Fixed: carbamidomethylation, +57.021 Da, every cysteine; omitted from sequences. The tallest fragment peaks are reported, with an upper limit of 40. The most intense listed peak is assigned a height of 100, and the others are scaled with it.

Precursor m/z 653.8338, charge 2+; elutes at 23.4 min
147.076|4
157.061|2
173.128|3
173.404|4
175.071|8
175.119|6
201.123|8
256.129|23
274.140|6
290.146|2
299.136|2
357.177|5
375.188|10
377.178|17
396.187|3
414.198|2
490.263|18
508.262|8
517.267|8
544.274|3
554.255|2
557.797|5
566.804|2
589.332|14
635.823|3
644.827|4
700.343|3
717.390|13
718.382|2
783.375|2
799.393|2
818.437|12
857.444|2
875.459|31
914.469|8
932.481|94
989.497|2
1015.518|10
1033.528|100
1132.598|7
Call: SSVTGGTQVLSDR [very strong]
Mods: none; Theoretical neutral mass: 1305.6525 Da; Precursor error: +0.5 ppm; Intensity explained: 95%; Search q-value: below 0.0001; Neutral mass: 1305.653 Da; Order not shown by the fragments: none
Peak labels:
| m/z | ion |
|---|---|
| 175.119 | y(1) +R |
| 290.146 | y(2) +D |
| 377.178 | y(3) +S |
| 490.263 | y(4) +L |
| 589.332 | y(5) +V |
| 717.390 | y(6) +Q |
| 818.437 | y(7) +T |
| 875.459 | y(8) +G |
| 932.481 | y(9) +G |
| 1033.528 | y(10) +T |
| 517.267 | y(10)++ |
| 1132.598 | y(11) +V |
| 566.804 | y(11)++ |
| 175.071 | b(2) +SS |
| 274.140 | b(3) +V |
| 375.188 | b(4) +T |
| 857.444 | y(8)-H2O |
| 914.469 | y(9)-H2O |
| 1015.518 | y(10)-H2O |
| 508.262 | y(10)-H2O++ |
| 557.797 | y(11)-H2O++ |
| 157.061 | b(2)-H2O |
| 256.129 | b(3)-H2O |
| 357.177 | b(4)-H2O |
| 414.198 | b(5)-H2O |
| 799.393 | b(9)-H2O |
| 147.076 | a(2) |
| 644.827 | precursor-H2O++ |
| 173.128 | VT-CO internal |
| 201.123 | VT internal |

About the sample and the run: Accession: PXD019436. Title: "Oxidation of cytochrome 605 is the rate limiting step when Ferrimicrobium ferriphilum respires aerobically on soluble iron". The sample derives from Ferrimicrobium acidiphilum DSM 19497. Sample details: strain: DSM 19497; material: cells. The sample was digested using trypsin. Acquisition details: instrument Orbitrap Fusion, fragmentation HCD.